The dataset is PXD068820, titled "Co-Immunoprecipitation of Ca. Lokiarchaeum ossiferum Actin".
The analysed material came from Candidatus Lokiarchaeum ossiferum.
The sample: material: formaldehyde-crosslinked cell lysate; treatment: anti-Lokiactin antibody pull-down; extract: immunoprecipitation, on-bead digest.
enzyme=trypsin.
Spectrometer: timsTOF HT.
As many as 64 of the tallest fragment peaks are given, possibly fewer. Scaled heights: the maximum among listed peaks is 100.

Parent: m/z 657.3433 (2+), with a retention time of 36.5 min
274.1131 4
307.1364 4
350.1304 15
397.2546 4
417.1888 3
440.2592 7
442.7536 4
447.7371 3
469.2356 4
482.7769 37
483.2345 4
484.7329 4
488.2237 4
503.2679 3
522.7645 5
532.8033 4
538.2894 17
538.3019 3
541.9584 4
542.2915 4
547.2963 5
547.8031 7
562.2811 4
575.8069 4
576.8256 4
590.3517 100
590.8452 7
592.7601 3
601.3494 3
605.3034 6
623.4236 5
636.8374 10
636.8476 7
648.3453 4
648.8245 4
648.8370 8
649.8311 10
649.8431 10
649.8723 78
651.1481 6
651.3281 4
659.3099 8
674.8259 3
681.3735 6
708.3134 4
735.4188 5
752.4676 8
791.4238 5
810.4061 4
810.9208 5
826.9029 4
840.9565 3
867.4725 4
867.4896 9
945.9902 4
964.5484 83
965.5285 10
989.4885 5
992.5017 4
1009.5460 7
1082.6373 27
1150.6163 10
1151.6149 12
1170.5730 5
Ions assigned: 397.2546 is y3 +LHK, 623.4236 is y5 +LI, 752.4676 is y6 +E, 867.4896 is y7 +D, 964.5484 is y8 +P, 482.7769 is y8^2+, 547.2963 is y9^2+ +E, 1150.6163 is y10 +G, 575.8069 is y10^2+, 350.1304 is b3 +YGE, 538.2894 is y9-18^2+, 648.8245 is p-17^2+, 547.8031 is y9^2+ isotope, 1151.6149 is y10 isotope
Top candidate: YGEPDELILHK
How sure: 0.99
Alternative assignments: none close
PTMs: none | Matched intensity: 33% | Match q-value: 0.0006 | Organism: Candidatus Lokiarchaeum | Observed mass: 1312.672 Da | Residues the ladder does not order: L9-K11